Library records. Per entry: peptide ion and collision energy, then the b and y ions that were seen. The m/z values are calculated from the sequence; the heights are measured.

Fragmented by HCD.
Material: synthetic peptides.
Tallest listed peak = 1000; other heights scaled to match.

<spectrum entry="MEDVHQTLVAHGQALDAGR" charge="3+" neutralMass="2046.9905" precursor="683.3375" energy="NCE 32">
<moz>175.119 261.090 303.178 376.117 418.204 462.736 475.186 498.254 531.289 547.789 562.774 602.326 604.331 612.245 631.303 654.855 659.814 718.884 723.843 730.384 740.303 759.362 787.406 836.948 841.351 873.417 894.461 924.465 937.447 954.435 958.982 995.502 1053.503 1094.570 1124.541 1308.702</moz>
<relInt>169 123 415 323 62 215 31 108 92 77 46 154 31 108 62 231 46 169 31 123 92 62 1000 62 77 77 169 200 46 108 31 169 92 62 215 77</relInt>
<ann>"y1" "b2" "y3" "b3" "y4" "y9^2" "b4" "y10^2" "y5" "y11^2" "b10^2" "y6" "y12^2" "b5" "b11^2" "y13^2" "b12^2" "y14^2" "b13^2" "y7" "b6" "b14^2" "y8" "y16^2" "b7" "b16^2" "y17^2" "y9" "b18^2" "b8" "y18^2" "y10" "b9" "y11" "b10" "y13"</ann>
</spectrum>

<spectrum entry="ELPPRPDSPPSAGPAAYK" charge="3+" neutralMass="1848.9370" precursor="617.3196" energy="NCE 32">
<moz>147.113 243.134 275.155 310.176 381.213 431.227 452.250 479.753 549.303 606.325 651.328 677.362 707.360 755.886 764.394 804.412 805.420 861.446 892.452 958.499 1045.531 1257.611</moz>
<relInt>80 110 30 110 60 90 20 280 90 170 40 130 40 370 200 1000 210 440 60 50 70 20</relInt>
<ann>"y1" "b2" "y5^2" "y2" "y3" "y9^2" "y4" "y10^2" "y5" "y6" "b13^2" "y7" "y14^2" "y15^2" "y8" "y16^2" "b7" "y9" "b8" "y10" "y11" "y13"</ann>
</spectrum>

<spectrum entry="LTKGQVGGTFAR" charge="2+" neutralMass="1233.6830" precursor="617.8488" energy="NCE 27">
<moz>175.119 215.139 246.156 343.234 393.224 400.255 494.272 510.783 528.314 551.294 561.307 608.315 627.382 684.404 707.383 835.442 892.464 1020.559 1060.579</moz>
<relInt>60 100 10 70 20 60 10 1000 110 50 360 530 170 20 260 120 700 120 10</relInt>
<ann>"y1" "b2" "y2" "b3" "y3" "b4" "y4" "y10^2" "b5" "y5" "y11^2" "y6" "b6" "b7" "y7" "y8" "y9" "y10" "b11"</ann>
</spectrum>

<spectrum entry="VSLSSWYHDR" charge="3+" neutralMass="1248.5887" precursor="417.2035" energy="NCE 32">
<moz>175.119 187.108 214.106 290.146 295.638 388.677 427.205 432.193 475.709 532.251 575.767 590.268 776.347 863.379 950.411</moz>
<relInt>590 180 40 200 70 160 520 170 250 60 40 990 480 460 1000</relInt>
<ann>"y1" "b2" "y3^2" "y2" "y4^2" "y5^2" "y3" "y6^2" "y7^2" "y8^2" "y9^2" "y4" "y5" "y6" "y7"</ann>
</spectrum>

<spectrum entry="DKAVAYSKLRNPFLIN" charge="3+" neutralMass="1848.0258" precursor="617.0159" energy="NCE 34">
<moz>133.061 244.129 246.145 315.166 359.229 414.235 485.272 566.827 601.356 603.350 623.849 648.335 672.375 718.406 735.367 745.909 767.941 802.451 803.459 858.993 873.494 986.578</moz>
<relInt>1000 240 310 250 10 160 110 20 10 20 80 60 30 20 10 230 10 310 100 40 10 10</relInt>
<ann>"y1" "b2" "y2" "b3" "y3" "b4" "b5" "b10^2" "y10^2" "y5" "b11^2" "b6" "b12^2" "y12^2" "b7" "b13^2" "y13^2" "b14^2" "y14^2" "b15^2" "y7" "y8"</ann>
</spectrum>